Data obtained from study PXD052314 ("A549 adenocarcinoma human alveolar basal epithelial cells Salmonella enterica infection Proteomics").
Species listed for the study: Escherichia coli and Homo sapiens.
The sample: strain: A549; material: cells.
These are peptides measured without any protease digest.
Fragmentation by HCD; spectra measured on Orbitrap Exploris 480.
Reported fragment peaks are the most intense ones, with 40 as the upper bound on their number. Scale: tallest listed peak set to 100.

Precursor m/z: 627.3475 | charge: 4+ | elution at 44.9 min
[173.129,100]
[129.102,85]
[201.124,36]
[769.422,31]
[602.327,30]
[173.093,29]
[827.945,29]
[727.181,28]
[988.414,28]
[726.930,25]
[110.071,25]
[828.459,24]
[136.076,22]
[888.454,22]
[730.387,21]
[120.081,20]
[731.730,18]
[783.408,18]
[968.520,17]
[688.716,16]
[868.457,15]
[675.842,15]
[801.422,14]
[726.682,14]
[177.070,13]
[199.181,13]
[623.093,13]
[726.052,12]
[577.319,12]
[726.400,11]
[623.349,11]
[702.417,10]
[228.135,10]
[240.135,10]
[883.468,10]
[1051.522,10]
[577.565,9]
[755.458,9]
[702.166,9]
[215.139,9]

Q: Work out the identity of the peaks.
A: 602.327 y5 | 730.387 y6 | 801.422 y7 | 888.454 y8 | 1051.522 y9 | 675.842 y12++ | 783.408 y14++ | 868.457 y16++ | 968.520 y18++ | 688.716 y19+++ | 731.730 y20+++ | 769.422 y21+++ | 577.319 y21++++ | 201.124 b2 | 173.129 a2 | 623.093 p-NH3++++ | 136.076 imm(Y) | 577.565 y21++++ isotope | 623.349 p-NH3++++ isotope

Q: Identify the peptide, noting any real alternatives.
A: SLLEKSLGLSKGNKYSAQGERQI
Match confidence: very strong, 99%